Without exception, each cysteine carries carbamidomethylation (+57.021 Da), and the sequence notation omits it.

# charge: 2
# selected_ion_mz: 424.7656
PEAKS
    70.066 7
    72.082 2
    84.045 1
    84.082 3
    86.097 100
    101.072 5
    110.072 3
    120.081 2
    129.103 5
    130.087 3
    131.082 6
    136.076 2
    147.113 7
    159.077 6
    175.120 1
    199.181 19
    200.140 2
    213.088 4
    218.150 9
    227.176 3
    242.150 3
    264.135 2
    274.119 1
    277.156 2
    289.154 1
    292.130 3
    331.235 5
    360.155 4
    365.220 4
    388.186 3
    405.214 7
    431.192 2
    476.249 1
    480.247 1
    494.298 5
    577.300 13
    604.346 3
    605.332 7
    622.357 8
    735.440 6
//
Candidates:
1) LLQYLAK [99%]
Modifications: none | Chemical formula: C41H69N9O10 | Theoretical neutral mass: 847.5167 Da | Error: -0.1 ppm | Bonds covered: 6 of 6 | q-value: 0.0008 | From protein: Small ribosomal subunit protein uS15 (rpsO, A0ABY3YX42) | Order taken from the database: none
Peak assignments:
86.097: imm(L/I)
199.181: a2
218.150: y2
622.357: y5
405.214: internal-LQY
147.113: y1
605.332: y5-NH3
735.440: y6
494.298: y4
331.235: y3
129.103: y1-H2O
101.072: imm(Q)
242.150: internal-LQ
227.176: b2
292.130: internal-QY
130.087: y1-NH3
84.082: imm(K-NH3)
264.135: internal-QY-CO
136.076: imm(Y)
200.140: y2-H2O
277.156: internal-YL
476.249: internal-QYLA
84.045: imm(Q-NH3)

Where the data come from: Organism: Streptomyces rimosus subsp. rimosus. The protein sample was treated with trypsin for digestion. Spectra from Q Exactive HF. These are deconvoluted peaks, so an ion of higher charge, the precursor included, can appear at its 1+ m/z.